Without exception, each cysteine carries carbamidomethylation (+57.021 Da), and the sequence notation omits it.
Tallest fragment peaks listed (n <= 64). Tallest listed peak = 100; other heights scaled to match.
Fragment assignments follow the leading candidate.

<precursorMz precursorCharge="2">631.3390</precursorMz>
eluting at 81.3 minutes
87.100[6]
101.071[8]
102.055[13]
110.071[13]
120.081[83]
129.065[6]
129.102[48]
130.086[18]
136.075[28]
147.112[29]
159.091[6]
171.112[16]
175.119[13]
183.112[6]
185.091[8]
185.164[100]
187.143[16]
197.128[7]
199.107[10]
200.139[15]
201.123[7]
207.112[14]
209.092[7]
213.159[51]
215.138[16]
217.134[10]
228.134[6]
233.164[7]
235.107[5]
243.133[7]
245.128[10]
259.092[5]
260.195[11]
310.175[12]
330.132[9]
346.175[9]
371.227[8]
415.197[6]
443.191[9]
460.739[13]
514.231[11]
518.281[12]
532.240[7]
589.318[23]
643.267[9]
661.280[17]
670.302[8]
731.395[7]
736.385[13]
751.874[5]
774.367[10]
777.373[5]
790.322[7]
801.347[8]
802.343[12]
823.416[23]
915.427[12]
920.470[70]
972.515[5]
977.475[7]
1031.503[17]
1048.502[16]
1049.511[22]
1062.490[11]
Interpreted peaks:
ion	m/z
immonium E	102.06
immonium F	120.08
y1-H2O	129.10
y1-NH3	130.09
y1	147.11
internal-PS	185.09
a2	185.16
internal-SF-CO	207.11
b2	213.16
internal-IE-CO	215.14
internal-SF	235.11
internal-IE	243.13
internal-EE	259.09
y2	260.20
y3-H2O	371.23
y8++	460.74
y4	518.28
internal-PSFAE	532.24
y5	589.32
internal-PSFAEE	661.28
y6	736.39
y7	823.42
y8	920.47
y9-H2O	1031.50
y9	1049.51
Call: VIEPSFAEEIK (prob. 99%)
PTMs: none | Molecular formula: C58H92N12O19 | Calculated mass: 1260.6602 Da | Matched intensity: 63% | Bonds covered: 8 of 10

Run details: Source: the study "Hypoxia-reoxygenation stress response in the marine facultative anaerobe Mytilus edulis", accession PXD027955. Source species: Mytilus edulis. The sample: material: digestive gland mitochondria; extract: phosphoprotein enrichment; treatment: normoxic control. The protease used was trypsin. Spectrometer: Q Exactive.